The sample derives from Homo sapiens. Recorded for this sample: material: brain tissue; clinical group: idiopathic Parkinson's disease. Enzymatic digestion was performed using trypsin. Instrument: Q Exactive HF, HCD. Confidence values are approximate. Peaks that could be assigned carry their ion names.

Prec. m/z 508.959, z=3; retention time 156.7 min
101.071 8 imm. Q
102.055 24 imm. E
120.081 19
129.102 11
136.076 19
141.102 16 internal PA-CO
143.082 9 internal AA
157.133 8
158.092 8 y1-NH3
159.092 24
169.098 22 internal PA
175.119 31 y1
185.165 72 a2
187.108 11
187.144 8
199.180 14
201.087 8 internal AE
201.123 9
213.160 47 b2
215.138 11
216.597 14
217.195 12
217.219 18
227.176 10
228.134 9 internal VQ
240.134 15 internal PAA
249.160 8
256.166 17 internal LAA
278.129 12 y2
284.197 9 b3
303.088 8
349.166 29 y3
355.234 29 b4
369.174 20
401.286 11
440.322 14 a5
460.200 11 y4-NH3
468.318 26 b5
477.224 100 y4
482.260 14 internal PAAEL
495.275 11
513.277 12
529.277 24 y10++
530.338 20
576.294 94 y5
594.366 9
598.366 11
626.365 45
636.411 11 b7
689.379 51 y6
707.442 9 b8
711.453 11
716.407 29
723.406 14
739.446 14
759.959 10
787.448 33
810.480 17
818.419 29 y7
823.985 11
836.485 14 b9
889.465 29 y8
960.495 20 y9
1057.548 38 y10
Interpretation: VLAALPAAELVQACR (confidence 0.99)
Formula: C67H117N19O19S
Calculated mass: 1523.8494 Da
Intensity explained: 64%
From protein: F-box only protein 2 (FBXO2, Q9UK22)
Position in protein: 58-72
Taxon: Homo sapiens
Measured neutral mass: 1523.855 Da